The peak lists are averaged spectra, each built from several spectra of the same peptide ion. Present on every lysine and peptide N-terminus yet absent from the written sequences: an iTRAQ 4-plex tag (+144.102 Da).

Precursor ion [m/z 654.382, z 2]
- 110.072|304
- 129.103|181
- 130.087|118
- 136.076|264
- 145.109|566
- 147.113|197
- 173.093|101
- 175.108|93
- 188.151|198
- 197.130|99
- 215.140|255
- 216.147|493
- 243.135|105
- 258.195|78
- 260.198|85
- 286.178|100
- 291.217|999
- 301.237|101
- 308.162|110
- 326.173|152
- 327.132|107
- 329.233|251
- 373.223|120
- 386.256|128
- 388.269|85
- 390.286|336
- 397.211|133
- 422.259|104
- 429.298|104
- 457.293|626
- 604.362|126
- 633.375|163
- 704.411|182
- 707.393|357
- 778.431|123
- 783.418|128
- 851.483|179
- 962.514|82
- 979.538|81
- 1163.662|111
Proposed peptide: AIQFANEVK
Est. probability: 99%
Elemental formula: C54[13C]6H98N14[15N]2O16; Intensity explained: 55%; Bond coverage: 7 of 8; Order taken from the database: N6-E7
Assigned peaks: y1+ = 291.217; b3+ = 457.293; whole tag = 145.109; b1+ = 216.147; y2+ = 390.286; b2+ = 329.233; a1+ = 188.151; y5+ = 704.411; y6+ = 851.483; y4+ = 633.375; b4+ = 604.362; a3+ = 429.298; a2+ = 301.237; y7-NH3+ = 962.514; y7+ = 979.538

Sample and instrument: Biological source: Plasmodium falciparum. The experiment used HCD for fragmentation.